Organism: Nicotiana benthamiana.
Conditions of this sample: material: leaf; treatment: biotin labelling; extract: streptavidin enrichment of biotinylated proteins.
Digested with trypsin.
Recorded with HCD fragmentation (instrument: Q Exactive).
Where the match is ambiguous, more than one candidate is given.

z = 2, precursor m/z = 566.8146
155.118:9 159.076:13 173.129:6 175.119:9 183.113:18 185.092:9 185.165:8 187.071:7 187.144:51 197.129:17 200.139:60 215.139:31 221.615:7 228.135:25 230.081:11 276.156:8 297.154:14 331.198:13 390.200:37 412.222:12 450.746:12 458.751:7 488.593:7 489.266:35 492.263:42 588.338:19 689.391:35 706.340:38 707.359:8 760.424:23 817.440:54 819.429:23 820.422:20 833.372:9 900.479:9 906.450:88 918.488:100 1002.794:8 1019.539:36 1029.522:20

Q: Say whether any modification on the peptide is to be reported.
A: No, there is none to report.

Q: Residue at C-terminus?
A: That is lysine (K).

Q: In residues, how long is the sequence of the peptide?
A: Peptide length = 11 residues.

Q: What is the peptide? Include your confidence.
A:
1. ITTGATVVNEK (confident)

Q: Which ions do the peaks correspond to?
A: 159.076 is TG internal, 187.144 is a(2), 197.129 is b(2)-18, 215.139 is b(2), 276.156 is y(2), 390.200 is y(3), 450.746 is y(9)-18^2+, 489.266 is y(4), 588.338 is y(5), 689.391 is y(6), 760.424 is y(7), 817.440 is y(8), 900.479 is y(9)-18, 918.488 is y(9), 1019.539 is y(10)

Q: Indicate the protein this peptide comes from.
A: Uncharacterized protein LOC104225616 isoform X1 (LOC104225616, A0A1U7WET7, Nicotiana sylvestris), residues 171 to 181; the same sequence is also encoded elsewhere (other genes: 1).

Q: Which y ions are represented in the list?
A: y2, y3, y4, y5, y6, y7, y8, y9 and y10.

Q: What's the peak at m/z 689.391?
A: m/z 689.391 represents y(6), namely the last 6 residues (TVVNEK), charge 1+.

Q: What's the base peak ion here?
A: m/z 918.488 corresponds to y(9), i.e. the last 9 residues (TGATVVNEK), charge 1+.